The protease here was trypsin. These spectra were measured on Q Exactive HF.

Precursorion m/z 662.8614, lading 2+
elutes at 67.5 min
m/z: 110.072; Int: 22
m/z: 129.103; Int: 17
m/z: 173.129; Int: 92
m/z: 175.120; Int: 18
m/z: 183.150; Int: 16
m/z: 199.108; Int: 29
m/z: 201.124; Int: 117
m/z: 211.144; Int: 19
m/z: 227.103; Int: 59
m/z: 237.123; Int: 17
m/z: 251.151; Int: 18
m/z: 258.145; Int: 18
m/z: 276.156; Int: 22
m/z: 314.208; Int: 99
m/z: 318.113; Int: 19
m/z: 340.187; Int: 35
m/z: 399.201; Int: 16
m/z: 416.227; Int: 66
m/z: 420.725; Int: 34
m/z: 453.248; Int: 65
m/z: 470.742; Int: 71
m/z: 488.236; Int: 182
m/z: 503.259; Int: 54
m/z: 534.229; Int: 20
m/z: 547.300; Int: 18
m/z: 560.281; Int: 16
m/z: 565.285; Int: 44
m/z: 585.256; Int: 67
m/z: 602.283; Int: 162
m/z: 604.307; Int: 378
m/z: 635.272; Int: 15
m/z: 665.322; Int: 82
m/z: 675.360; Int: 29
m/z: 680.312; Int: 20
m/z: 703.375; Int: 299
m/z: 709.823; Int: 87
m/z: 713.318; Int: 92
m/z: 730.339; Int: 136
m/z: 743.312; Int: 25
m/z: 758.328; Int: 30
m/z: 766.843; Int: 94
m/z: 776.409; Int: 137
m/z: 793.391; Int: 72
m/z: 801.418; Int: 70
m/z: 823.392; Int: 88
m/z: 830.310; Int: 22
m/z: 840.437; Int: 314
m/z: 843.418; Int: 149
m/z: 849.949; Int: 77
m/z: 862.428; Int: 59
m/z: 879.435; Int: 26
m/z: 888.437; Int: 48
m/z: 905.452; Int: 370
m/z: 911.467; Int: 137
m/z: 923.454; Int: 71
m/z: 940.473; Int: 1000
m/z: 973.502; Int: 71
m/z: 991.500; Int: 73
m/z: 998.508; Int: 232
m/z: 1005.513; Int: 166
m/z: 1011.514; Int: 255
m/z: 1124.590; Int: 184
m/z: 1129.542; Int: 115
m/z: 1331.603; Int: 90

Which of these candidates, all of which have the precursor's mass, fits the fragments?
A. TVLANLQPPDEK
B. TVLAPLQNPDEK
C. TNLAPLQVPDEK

B; TVLAPLQNPDEK.

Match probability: 99%
Assigned peaks: 940.473 (y8) | 1011.514 (y9) | 1124.590 (y10) | 488.236 (y4) | 602.283 (y5) | 843.418 (y7) | 730.339 (y6) | 201.124 (b2) | 314.208 (b3) | 173.129 (a2) | 713.318 (y6-NH3) | 665.322 (internal PLQNPD) | 470.742 (y8^2) | 923.454 (y8-NH3) | 585.256 (y5-NH3) | 453.248 (internal PLQN) | 276.156 (y2) | 211.144 (internal PL) | 258.145 (y2-H2O) | 129.103 (y1-H2O) | 183.150 (internal PL-CO)